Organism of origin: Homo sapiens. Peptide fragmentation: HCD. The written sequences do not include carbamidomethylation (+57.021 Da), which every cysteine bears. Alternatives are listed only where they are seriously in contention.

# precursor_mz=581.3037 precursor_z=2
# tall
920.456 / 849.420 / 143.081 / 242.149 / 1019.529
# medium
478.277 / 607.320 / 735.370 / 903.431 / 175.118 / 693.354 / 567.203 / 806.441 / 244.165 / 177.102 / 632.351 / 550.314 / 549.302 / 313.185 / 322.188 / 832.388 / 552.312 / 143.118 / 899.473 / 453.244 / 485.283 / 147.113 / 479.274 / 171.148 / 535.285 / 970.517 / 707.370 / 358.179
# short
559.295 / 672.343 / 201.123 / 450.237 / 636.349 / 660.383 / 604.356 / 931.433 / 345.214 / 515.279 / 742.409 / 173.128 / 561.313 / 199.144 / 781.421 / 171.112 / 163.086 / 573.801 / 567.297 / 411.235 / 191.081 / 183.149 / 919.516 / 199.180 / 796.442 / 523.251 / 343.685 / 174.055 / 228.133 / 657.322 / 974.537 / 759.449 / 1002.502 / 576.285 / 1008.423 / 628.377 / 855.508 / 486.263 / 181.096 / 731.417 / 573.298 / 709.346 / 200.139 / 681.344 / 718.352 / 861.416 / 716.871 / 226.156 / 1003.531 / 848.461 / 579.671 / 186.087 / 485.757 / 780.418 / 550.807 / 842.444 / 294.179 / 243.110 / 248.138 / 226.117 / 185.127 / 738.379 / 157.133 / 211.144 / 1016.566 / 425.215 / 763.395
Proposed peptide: [Carbamyl]-VVANQEGVFR - confident
Formula: C50H80N16O16
Precursor error: -0.8 ppm
Explained intensity: 46%
Bond coverage: 8 of 9
From protein: Phosphatidylinositol-3-phosphatase SAC1 (SACM1L, Q9NTJ5)
Taxon: Homo sapiens
Measured neutral mass: 1160.593 Da
Labelled peaks: y1 175.118; y2 322.188; y4 478.277; y5 607.320; y6 735.370; y7 849.420; y7++ 425.215; y8 920.456; y9 1019.529; b1 143.081; b2 242.149; b3 313.185; y6-NH3 718.352; y7-NH3 832.388; y8-NH3 903.431; y9-NH3 1002.502; int VA-CO 143.118; int VA 171.112; int AN 186.087; int NQ 243.110